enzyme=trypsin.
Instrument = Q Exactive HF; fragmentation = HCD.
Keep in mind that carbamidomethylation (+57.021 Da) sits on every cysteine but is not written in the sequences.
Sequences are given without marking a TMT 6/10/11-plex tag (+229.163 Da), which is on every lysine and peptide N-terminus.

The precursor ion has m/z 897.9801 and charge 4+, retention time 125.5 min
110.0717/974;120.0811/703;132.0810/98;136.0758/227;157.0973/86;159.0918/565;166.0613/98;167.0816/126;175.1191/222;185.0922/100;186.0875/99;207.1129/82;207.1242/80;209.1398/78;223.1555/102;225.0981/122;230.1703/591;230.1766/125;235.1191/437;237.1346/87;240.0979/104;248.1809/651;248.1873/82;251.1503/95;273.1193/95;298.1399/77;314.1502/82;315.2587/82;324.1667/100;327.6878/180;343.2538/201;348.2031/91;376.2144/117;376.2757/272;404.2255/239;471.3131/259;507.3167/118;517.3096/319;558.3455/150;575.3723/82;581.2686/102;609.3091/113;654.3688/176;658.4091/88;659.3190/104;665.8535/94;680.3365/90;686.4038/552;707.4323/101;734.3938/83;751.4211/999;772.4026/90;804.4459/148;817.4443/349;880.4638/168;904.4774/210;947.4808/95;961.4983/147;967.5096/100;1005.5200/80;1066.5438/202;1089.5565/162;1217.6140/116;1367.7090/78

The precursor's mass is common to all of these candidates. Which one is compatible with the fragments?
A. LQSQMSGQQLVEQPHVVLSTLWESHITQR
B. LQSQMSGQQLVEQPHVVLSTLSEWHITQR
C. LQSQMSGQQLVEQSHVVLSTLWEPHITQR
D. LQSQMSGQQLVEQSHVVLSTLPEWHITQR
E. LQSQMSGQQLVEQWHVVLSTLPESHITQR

Answer: C, LQSQMSGQQLVEQSHVVLSTLWEPHITQR. How many b and y ions does each candidate match? 14 for A, 14 for B, 20 for C, 17 for D and 16 for E.

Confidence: 99%
Fragment assignments:
175.12	y1
404.23	y3
517.31	y4
654.37	y5
327.69	y5++
751.42	y6
376.21	y6++
880.46	y7
1066.54	y8
1367.71	y11
343.25	b1
471.31	b2
558.35	b3
686.40	b4
817.44	b5
904.48	b6
961.50	b7
1089.56	b8
1217.61	b9
1005.52	b16++
734.39	y6-NH3
315.26	a1
658.41	a4
186.09	internal GQ
207.12	internal PH-CO
209.14	internal HV-CO
223.16	internal HI-CO
225.10	internal SH
235.12	internal PH
237.13	internal HV
251.15	internal HI
273.12	internal SGQ
324.17	internal SHV
348.20	internal PHI
110.07	imm. H
159.09	imm. W
230.17	intact tag